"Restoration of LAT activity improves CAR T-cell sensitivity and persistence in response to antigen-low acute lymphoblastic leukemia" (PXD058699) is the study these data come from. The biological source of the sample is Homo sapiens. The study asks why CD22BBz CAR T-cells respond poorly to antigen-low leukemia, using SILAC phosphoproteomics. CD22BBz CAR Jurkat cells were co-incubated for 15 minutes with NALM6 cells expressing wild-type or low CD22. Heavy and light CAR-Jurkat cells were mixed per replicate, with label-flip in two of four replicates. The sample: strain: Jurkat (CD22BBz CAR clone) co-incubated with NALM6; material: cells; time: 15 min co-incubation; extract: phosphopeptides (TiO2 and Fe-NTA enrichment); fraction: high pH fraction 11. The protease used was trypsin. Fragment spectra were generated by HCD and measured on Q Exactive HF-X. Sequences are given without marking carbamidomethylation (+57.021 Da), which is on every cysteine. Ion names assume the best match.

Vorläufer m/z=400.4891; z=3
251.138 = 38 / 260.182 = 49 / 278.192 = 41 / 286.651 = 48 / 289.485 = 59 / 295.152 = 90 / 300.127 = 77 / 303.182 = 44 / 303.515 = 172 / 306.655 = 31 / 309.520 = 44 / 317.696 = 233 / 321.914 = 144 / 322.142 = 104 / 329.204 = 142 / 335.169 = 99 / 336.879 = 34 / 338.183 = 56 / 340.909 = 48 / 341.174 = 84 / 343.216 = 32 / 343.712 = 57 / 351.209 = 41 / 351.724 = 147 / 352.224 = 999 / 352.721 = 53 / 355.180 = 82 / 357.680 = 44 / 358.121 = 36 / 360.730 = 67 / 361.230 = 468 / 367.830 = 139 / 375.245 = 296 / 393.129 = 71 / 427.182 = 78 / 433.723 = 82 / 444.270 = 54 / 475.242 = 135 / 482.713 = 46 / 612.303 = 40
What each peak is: y3 +YRH at 475.242 | y4 +H at 612.303 | y4²⁺ at 306.655 | y5²⁺ +P at 355.180 | y2-NH3 at 295.152 | b3-H3PO4 at 393.129 | prec-H3PO4³⁺ at 367.830
ID: S(ph)RS(ph)PHYRH (prob. 0.90)
Modified residues: phosphorylation on S1 and phosphorylation on S3
Chemical formula: C44H68N18O18P2
Precursor error: +1.7 ppm
Bond coverage: 3 of 7
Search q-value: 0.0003
Protein match: CLK4-associating serine/arginine rich protein (CLASRP, Q8N2M8)
Organism: Homo sapiens
Order not shown by the fragments: S1-S3, Y6-H8